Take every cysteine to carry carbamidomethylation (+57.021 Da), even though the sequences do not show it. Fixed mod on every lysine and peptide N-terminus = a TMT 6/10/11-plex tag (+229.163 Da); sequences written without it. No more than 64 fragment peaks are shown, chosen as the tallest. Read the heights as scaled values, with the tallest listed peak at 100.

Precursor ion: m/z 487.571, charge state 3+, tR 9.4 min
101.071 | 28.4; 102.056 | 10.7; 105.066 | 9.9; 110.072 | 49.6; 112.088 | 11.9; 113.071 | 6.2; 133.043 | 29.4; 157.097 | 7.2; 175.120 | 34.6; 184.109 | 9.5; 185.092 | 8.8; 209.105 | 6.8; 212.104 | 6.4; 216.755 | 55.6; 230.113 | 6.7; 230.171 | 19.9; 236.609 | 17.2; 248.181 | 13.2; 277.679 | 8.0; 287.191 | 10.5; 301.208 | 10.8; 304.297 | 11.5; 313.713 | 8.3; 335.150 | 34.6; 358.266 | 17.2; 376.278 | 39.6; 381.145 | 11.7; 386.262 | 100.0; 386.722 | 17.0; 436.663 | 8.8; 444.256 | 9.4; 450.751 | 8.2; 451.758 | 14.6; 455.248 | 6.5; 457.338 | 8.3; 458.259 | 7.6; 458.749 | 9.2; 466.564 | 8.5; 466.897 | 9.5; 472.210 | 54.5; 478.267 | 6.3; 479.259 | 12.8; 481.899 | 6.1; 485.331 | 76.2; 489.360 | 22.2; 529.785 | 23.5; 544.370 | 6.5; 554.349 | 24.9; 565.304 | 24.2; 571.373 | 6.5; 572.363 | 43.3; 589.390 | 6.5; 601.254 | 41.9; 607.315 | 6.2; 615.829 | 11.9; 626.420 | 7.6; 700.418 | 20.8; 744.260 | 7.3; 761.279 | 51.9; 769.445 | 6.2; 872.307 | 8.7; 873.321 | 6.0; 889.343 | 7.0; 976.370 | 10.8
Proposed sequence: GVVSQCEHCR
Est. probability: 0.99
Runners-up: -
Modifications: only the fixed ones
Molecular formula: C55[13C]4H98N19[15N]O19S2
Monoisotopic mass: 1459.6863 Da
Bond coverage: 9 of 9
Protein: Zinc finger MYM-type containing 3 (Zmym3, A0A8I6A895)
Protein positions: 631-640
Protein's organism: Rattus norvegicus
Fragment assignments: imm. Q 101.071 | imm. E 102.056 | imm. H 110.072 | imm. R-NH3 112.088 | imm. C(cam) 133.043 | y1 175.120 | whole tag 230.171 | y3^2 236.609 | b1 287.191 | y2 335.150 | a2 358.266 | y5^2 381.145 | b2 386.262 | y6-NH3^2 436.663 | a3 457.338 | y3 472.210 | prec-NH3^3 481.899 | b3 485.331 | a4 544.370 | b4-H2O 554.349 | b4 572.363 | y4 601.254 | b5 700.418 | y5-NH3 744.260 | y5 761.279 | y6 889.343 | y7 976.370

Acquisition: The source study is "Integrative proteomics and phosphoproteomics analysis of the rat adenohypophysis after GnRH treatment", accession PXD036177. Organism(s): Rattus norvegicus. Experimental condition: material: adenohypophysis; multiplexed conditions: negative control and GnRH (gonadorelin) treated. Proteins were proteolysed with trypsin. How were the spectra acquired? On Q Exactive HF, using HCD.